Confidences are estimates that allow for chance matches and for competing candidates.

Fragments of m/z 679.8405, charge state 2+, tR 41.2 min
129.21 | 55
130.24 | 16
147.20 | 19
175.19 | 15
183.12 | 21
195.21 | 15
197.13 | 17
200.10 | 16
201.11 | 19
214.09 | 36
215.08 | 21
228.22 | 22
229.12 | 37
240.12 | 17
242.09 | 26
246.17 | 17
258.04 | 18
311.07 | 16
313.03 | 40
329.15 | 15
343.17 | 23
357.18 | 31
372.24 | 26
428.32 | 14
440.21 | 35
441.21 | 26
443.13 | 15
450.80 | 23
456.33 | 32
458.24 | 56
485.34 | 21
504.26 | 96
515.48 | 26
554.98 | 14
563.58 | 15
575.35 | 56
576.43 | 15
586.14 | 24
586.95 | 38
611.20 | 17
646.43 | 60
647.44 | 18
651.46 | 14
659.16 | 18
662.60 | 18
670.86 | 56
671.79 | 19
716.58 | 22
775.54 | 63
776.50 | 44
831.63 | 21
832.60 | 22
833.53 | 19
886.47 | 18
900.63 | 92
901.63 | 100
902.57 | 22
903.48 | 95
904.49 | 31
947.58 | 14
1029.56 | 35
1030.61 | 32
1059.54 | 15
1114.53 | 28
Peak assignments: 175.19: y1; 504.26: y4; 575.35: y5; 646.43: y6; 775.54: y7; 903.48: y8; 1059.54: y10; 229.12: b2; 357.18: b4; 456.33: b5; 886.47: y8-NH3; 201.11: a2; 329.15: a4; 428.32: a5; 670.86: prec-H2O 2+; 576.43: y5 isotope; 647.44: y6 isotope; 904.49: y8 isotope
Interpretation: LDAGVQEAAPMTR (99%)
Error: +0.3 ppm | Cleavages seen: 9 of 12 | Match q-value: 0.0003 | From protein: Heme exporter protein C (ccmC, A0AAX3WB07) | Location: 245-257 | Species: Methylorubrum extorquens | Measured neutral mass: 1357.666 Da

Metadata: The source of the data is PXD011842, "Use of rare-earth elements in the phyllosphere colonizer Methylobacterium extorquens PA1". In terms of species, the sample is from Methylorubrum extorquens PA1. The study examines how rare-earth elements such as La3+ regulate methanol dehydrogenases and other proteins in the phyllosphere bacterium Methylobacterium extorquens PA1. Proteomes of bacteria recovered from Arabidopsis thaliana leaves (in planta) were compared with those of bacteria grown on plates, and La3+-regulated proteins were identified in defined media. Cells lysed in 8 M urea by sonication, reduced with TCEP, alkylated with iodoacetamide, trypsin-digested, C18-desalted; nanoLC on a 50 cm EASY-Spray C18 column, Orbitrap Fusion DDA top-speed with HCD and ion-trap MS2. Recorded for this sample: strain: PA1; material: bacterial cells. Proteins were subjected to digestion with trypsin. Acquired on Orbitrap Fusion with HCD. Fragment tolerance: 0.5 m/z.